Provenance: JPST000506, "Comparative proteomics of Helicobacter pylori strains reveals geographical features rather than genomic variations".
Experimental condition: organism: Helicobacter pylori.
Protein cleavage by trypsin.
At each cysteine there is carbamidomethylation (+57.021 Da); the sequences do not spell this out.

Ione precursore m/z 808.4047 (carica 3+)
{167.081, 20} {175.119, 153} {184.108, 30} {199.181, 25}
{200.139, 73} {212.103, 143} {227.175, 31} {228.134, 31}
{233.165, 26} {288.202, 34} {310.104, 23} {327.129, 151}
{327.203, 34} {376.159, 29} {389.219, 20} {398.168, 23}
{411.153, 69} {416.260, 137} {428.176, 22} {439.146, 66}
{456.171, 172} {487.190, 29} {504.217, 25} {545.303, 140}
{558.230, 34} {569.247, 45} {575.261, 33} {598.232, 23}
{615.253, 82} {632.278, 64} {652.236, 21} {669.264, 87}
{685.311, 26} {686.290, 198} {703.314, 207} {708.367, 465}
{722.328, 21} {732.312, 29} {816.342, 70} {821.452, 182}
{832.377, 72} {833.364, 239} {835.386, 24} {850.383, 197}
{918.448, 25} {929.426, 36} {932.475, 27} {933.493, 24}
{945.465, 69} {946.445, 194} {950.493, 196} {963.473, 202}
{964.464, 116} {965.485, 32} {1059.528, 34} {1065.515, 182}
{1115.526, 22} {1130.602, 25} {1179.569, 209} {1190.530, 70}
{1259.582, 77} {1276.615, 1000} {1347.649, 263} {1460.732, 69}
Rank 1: QFNNQAFLIAPNDELYEQIR (60%); QFNNQAFLIAPNDEIYEQIR (40%)
I/L variants: identical fragment masses.
Measured neutral mass: 2422.192 Da
Marked peaks under the best match: 175.12 is y(1), 184.11 is internal PN-CO, 199.18 is internal LI-CO, 212.10 is internal PN, 227.18 is internal LI, 288.20 is y(2), 327.13 is internal PND, 376.16 is internal FNN, 398.17 is internal APND, 416.26 is y(3), 456.17 is internal PNDE, 487.19 is b(4)-NH3, 504.22 is b(4), 545.30 is y(4), 615.25 is b(5)-NH3, 632.28 is b(5), 685.31 is b(6)-H2O, 686.29 is b(6)-NH3, 703.31 is b(6), 708.37 is y(5), 821.45 is y(6), 832.38 is b(7)-H2O, 833.36 is b(7)-NH3, 850.38 is b(7), 932.48 is y(7)-H2O, 945.47 is b(8)-H2O, 946.45 is b(8)-NH3, 950.49 is y(7), 963.47 is b(8), 1059.53 is b(9)-NH3, 1065.52 is y(8), 1179.57 is y(9), 1259.58 is y(10)-NH3, 1276.62 is y(10), 1347.65 is y(11), 1460.73 is y(12)